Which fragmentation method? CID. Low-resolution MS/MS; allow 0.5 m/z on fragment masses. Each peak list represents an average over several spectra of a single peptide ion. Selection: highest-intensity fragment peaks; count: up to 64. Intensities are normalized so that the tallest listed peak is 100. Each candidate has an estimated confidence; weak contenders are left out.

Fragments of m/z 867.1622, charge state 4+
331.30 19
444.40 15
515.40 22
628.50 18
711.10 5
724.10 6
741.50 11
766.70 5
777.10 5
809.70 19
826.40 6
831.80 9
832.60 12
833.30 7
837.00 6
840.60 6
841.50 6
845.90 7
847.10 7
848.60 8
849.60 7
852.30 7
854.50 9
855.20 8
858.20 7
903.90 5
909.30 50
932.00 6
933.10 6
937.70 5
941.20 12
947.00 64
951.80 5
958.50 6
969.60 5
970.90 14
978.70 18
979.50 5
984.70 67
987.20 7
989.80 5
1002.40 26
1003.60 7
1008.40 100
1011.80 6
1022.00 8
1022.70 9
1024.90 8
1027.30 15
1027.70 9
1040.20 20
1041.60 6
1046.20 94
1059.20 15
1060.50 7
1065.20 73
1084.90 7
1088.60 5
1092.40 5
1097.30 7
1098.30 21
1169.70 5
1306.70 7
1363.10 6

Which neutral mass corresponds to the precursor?
The expression (m/z − 1.00728) × 4 evaluates to 3464.620 Da.

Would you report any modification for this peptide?
Yes, the peptide bears oxidation on M7, oxidation on M10, oxidation on M18 and oxidation on M20.

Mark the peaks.
331.30 y3 +GVR
444.40 y4 +L
515.40 y5 +A
628.50 y6 +L
741.50 y7 +I
854.50 y8 +L
969.60 y9 +D
1169.70 y11 +EA
1306.70 b24^2
1363.10 b25^2 +L
909.30 b25^3
947.00 b26^3 +I
984.70 b27^3 +L
1008.40 b28^3 +A
1046.20 b29^3 +L
1065.20 b30^3 +G
1022.70 y10-18
809.70 b22^3 or b15^2
1002.40 b19-18^2 or b28-18^3

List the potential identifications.
SDLSLHM(ox)LGM(ox)HGSGYANM(ox)AM(ox)QEADLILALGVR
How sure: 99%

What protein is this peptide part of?
Acetolactate synthase, mitochondrial (ilv1, P36620), residues 341 to 372.

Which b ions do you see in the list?
b24, b25, b26, b27, b28, b29 and b30.

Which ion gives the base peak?
m/z 1008.40 = b28^3; the first 28 residues (SDLSLHMLGMHGSGYANMAMQEADLILA), charge 3+.